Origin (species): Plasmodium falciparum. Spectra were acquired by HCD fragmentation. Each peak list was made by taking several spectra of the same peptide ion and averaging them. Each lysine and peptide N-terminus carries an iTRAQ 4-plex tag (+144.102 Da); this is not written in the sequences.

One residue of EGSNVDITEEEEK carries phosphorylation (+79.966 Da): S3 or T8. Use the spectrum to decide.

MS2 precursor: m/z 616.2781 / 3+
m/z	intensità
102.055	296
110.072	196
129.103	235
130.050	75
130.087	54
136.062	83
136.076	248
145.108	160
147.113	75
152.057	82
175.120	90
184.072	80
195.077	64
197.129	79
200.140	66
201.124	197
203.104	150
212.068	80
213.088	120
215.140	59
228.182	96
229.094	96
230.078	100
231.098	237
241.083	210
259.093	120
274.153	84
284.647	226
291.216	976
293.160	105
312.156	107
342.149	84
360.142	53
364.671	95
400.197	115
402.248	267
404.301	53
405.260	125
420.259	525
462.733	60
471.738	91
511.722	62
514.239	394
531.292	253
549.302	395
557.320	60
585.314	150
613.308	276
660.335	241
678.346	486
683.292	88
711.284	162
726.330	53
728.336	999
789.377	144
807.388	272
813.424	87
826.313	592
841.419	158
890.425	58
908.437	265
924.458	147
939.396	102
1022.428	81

Site assignment: S3 (EGS(+79.97)NVDITEEEEK). b5 at 711.284, b6 at 826.313 and y6 at 908.437 can be explained by S3 but not by T8.

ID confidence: very strong
Marked peaks: immonium E 102.055, tag ion 145.108, internal IT-H2O 197.129, internal TE-CO 203.104, internal TE-H2O 213.088, internal IT 215.140, internal TE 231.098, internal EE-H2O 241.083, internal EE 259.093, b1 274.153, y1 291.216, internal TEE 360.142, b3-H3PO4 400.197, y2-H2O 402.248, y2 420.259, b4-H3PO4 514.239, y3-H2O 531.292, y3 549.302, b5-H3PO4 613.308, y4-H2O 660.335, y4 678.346, a5 683.292, b5 711.284, b6-H3PO4 728.336, y5-H2O 789.377, y5 807.388, b6 826.313, b7-H3PO4 841.419, y6-H2O 890.425, y6 908.437, b7 939.396, b8-H2O 1022.428